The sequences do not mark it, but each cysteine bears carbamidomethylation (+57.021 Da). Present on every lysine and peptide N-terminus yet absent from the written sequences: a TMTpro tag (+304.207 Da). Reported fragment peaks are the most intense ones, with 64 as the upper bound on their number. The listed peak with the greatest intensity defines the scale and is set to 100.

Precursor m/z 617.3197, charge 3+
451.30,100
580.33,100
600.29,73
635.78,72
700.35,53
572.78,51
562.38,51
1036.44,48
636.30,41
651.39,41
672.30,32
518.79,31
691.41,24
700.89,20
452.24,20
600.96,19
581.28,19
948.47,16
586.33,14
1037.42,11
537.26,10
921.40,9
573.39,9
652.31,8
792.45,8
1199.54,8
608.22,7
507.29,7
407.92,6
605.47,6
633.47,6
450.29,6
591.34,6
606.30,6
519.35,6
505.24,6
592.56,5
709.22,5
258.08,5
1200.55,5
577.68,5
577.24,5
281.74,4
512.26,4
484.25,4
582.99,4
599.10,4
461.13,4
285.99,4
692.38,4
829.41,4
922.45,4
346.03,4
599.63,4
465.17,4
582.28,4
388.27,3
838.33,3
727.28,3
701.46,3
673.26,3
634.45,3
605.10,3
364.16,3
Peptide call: AEWTEDYAEK
Estimated confidence: confident
Mods: only the fixed ones
Calculated monoisotopic mass: 1848.9391 Da
Backbone bonds with an ion: 7 of 9
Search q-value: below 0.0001
Order not shown by the fragments: A1-E2, W3-T4
Peak labels:
y1 451.30
y2 580.33
y3 651.39
y5^2 465.17
b2 505.24
b4 792.45
b5 921.40
b6 1036.44
b6^2 518.79
b7 1199.54
b7^2 600.29
b8^2 635.78
b9^2 700.35
y2-18 562.38
y3-18 633.47
b7-18^2 591.34
b3 or b9-18^2 691.41
y1+i 452.24
y2+i 581.28
y3+i 652.31
b5+i 922.45
b6+i 1037.42
b7+i 1200.55

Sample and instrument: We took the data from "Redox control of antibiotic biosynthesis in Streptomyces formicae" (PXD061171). The specimen is from Streptomyces formicae. Conditions of this sample: material: whole-cell biomass; medium: SFM agar; time: 5 days growth. Digestion: trypsin. Mass spectrometer: Orbitrap Eclipse. Fragmentation method: CID. The fragment scans are low resolution (about ±0.5 m/z).